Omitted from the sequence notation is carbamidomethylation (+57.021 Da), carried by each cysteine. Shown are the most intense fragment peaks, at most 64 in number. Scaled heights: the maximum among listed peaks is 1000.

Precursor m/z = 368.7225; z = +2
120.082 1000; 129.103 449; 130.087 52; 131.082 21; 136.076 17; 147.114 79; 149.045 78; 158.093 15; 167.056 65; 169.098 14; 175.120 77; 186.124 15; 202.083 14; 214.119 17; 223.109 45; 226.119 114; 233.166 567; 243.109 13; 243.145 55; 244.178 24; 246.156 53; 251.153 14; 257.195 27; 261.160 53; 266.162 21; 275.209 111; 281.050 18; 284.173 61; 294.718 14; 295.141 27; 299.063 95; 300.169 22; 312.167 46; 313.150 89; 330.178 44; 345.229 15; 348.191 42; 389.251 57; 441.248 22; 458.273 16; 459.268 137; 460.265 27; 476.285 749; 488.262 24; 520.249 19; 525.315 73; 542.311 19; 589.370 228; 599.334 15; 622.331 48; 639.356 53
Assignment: FLSKGGK
Assignment confidence: fairly high, 95%
Formula: C34H57N9O9 | Calculated mass: 735.4279 Da | Mass error: +3.4 ppm | Backbone bonds with an ion: 5 of 6 | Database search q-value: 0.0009 | Measured neutral mass: 735.430 Da
Assigned peaks:
mz,ion
120.082,Imm-F
129.103,y1-H2O
130.087,y1-NH3
147.114,y1
186.124,y2-H2O
233.166,a2
243.145,b2-H2O
261.160,b2
330.178,b3-H2O
348.191,b3
389.251,y4
458.273,b4-H2O
459.268,b4-NH3
476.285,b4
589.370,y6

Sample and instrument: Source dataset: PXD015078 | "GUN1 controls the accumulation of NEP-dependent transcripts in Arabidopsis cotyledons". The sample derives from Arabidopsis thaliana. Sample conditions: strain: Col-0; genotype: wild type; material: seedlings (cotyledons); treatment: lincomycin; time: 6 days after sowing; extract: soluble protein fraction. The sample was digested using trypsin. Acquired on Q Exactive.